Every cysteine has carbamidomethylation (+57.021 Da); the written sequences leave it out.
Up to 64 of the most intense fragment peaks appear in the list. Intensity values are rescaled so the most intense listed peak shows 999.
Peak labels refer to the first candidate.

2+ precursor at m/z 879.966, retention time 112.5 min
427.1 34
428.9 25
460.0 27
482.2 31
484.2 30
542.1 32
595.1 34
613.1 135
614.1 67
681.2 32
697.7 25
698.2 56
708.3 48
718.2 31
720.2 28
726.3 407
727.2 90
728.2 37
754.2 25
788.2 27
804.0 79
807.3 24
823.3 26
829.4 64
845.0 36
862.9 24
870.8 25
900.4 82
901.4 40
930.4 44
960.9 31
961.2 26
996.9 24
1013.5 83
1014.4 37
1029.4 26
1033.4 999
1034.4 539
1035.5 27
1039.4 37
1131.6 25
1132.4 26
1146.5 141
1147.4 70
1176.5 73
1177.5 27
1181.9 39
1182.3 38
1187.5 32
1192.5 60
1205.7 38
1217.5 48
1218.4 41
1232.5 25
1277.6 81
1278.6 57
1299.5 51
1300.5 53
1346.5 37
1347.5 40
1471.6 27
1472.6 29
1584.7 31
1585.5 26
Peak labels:
m/z 460.0: y4
m/z 720.2: y6
m/z 807.3: y7
m/z 1033.4: y9
m/z 1146.5: y10
m/z 1217.5: y11
m/z 1346.5: y12
m/z 542.1: b5
m/z 613.1: b6
m/z 726.3: b7
m/z 823.3: b8
m/z 1039.4: b10
m/z 1299.5: b12
m/z 1471.6: b14
m/z 1584.7: b15
m/z 595.1: b6-H2O
m/z 708.3: b7-H2O
m/z 698.2: a7
m/z 870.8: precursor-H2O^2+
m/z 614.1: b6 13C
m/z 727.2: b7 13C
m/z 1034.4: y9 13C
m/z 1147.4: y10 13C
m/z 1218.4: y11 13C
m/z 1472.6: b14 13C
Top hit: DALLEALPESFIGDIR
Chance of being right: 99%
Theoretical neutral mass: 1757.9200 Da; Explained intensity: 66%; Bond coverage: 10 of 15; Neutral mass: 1757.917 Da; Order taken from the database: D1-L4, F11-I12, G13-D14

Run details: Taxon: Rhizobium cf. leguminosarum. Sample details: material: whole cell lysate; treatment: sulfoquinovose. Peptides were produced with trypsin as the protease. Note that the data were acquired on LTQ Orbitrap Elite with CID fragmentation. Fragment m/z values are accurate only to about 0.5.